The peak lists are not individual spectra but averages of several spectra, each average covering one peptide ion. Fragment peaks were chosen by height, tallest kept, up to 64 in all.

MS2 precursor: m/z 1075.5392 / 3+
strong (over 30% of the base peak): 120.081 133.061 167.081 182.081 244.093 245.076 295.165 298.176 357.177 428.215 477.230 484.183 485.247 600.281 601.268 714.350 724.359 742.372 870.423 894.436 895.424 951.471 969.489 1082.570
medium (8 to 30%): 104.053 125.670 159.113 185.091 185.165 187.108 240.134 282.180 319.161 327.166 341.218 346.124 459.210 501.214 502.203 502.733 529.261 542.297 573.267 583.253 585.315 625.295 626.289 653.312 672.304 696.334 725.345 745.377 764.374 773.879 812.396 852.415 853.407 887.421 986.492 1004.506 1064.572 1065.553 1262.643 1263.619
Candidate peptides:
1) QDLATGGVQVLSSTFLDETPSLAPNGTMVIY - 90%
Mods: none; Elemental formula: C142H226N34O49S; Share of listed intensity explained: 50%; Protein match: Tol-Pal system protein TolB (tolB, P0A855); Location: 361-391; Taxon: Escherichia coli; Order not shown by the fragments: Q1-D2, G6-V8, V10-T19, P20-A23, P24-V29
Fragment assignments: immonium M at 104.053; immonium F at 120.081; internal-PS-18 at 167.081; y1 at 182.081; internal-PS at 185.091; b2 at 244.093; internal-DE at 245.076; internal-LAP at 282.180; y2 at 295.165; internal-PSL at 298.176; internal-QVL at 341.218; internal-DET at 346.124; b3 at 357.177; b4 at 428.215; internal-LDET at 459.210; internal-TFLD at 477.230; internal-PNGTM at 501.214; b5 at 529.261; internal-PNGTMV at 600.281; b7-18 at 625.295; b8-18 at 724.359; b8-17 at 725.345; b8 at 742.372; b9-18 at 852.415; b9-17 at 853.407; b9 at 870.423; y8 at 894.436; b11-18 at 1064.572; b11-17 at 1065.553; y12 at 1262.643

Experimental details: In terms of species, the sample is from Escherichia coli. The technique used to fragment the peptides was HCD.